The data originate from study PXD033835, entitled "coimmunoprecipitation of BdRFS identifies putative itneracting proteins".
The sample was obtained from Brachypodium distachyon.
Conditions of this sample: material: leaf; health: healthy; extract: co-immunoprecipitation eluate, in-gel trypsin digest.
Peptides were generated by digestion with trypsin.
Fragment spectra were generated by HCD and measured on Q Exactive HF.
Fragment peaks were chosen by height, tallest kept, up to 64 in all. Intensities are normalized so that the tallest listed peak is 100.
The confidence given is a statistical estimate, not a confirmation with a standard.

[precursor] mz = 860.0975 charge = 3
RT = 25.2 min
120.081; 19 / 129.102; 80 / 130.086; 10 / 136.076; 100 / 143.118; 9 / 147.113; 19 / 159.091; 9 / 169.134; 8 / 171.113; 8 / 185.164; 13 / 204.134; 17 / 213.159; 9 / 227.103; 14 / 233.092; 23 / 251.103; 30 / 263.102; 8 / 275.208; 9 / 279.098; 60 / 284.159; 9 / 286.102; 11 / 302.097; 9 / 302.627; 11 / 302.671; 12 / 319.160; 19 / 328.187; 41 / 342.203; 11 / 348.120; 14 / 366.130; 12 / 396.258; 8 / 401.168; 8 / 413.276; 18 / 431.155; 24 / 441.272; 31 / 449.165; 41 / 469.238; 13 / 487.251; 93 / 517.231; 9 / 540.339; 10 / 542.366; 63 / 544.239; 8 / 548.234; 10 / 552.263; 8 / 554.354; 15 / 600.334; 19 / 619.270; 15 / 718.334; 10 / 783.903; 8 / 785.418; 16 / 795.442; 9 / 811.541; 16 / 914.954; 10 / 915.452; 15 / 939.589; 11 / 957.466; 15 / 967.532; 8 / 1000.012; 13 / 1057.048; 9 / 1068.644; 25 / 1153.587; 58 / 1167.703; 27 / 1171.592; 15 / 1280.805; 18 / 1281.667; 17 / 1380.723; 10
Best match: YDSTLGIFDADVKPVGDNAIS(-18.01)VDGK
Reliability: 85%
Elemental formula: C114H176N28O40
Cleavages seen: 14 of 24
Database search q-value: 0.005
Protein match: Glyceraldehyde-3-phosphate dehydrogenase (LOC100846055, A0A0Q3GPX9)
Position in protein: 123-147
Interpreted peaks: 120.081 F immonium; 129.102 y1-H2O+; 130.086 y1-NH3+; 136.076 Y immonium; 143.118 int. LG-CO; 147.113 y1+; 171.113 int. LG; 204.134 y2+; 251.103 a2+; 263.102 int. FD; 279.098 b2+; 302.097 int. DAD; 319.160 y3+; 348.120 b3-H2O+; 366.130 b3+; 401.168 int. DADV; 449.165 b4-H2O+; 469.238 y5-H2O+; 487.251 y5+; 600.334 y6+; 619.270 b6-H2O+; 783.903 y16++; 785.418 y8+; 914.954 y18++; 915.452 y18++ isotope; 957.466 y10+; 1000.012 y20++; 1153.587 y12+; 1281.667 y13+